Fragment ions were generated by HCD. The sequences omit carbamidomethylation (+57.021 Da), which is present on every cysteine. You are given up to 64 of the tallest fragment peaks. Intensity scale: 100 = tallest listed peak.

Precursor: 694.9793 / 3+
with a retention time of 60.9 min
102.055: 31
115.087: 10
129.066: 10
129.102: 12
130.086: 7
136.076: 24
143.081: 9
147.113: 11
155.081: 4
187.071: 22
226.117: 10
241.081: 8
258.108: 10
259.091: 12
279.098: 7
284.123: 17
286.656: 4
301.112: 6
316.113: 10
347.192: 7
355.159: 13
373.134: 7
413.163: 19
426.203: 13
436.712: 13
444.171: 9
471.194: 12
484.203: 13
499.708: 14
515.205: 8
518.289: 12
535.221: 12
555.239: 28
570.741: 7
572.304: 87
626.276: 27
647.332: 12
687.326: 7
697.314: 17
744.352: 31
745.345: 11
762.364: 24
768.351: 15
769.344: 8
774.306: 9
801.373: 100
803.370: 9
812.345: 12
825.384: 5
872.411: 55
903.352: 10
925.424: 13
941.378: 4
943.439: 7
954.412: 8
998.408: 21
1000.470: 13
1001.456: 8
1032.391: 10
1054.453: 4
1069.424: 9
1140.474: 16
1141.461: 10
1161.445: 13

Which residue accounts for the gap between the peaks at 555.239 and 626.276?
The match is alanine (A): gap 71.037, residue mass 71.037.

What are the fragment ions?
{"y8": 801.373, "y5": 572.304, "y9": 872.411, "imm(E)": 102.055, "y7": 744.352, "b6": 555.239, "b7": 626.276, "internal GE": 187.071, "internal PGEE": 413.163, "b8": 697.314, "internal PGE": 284.123, "b13": 1140.474, "b9": 768.351, "b5": 426.203, "y10-H2O": 925.424, "y9^2+": 436.712, "internal PQE": 355.159, "internal PGEEA": 484.203, "y11": 1000.470, "internal EE": 259.091, "y1-H2O": 129.102, "y1": 147.113, "internal PQ": 226.117, "internal QE": 258.108, "a2": 115.087, "internal GEE": 316.113, "internal AG": 129.066, "b2": 143.081, "internal EE-H2O": 241.081, "b11": 954.412, "y1-NH3": 130.086, "y3": 347.192, "y6": 687.326, "y10": 943.439, "internal GEEG": 373.134, "internal AGGD": 301.112, "y5^2+": 286.656, "internal PG": 155.081}

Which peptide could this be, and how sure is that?
AAPGEEAAAGEEGAAGGDPQEAK
Match confidence: 0.99
Other contenders: nothing close

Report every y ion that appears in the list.
y1, y3, y5, y6, y7, y8, y9, y10 and y11.

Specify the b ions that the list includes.
b2, b5, b6, b7, b8, b9, b11 and b13.

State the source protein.
Myristoylated alanine-rich C-kinase substrate (MARCKS, P29966), residues 216 to 238.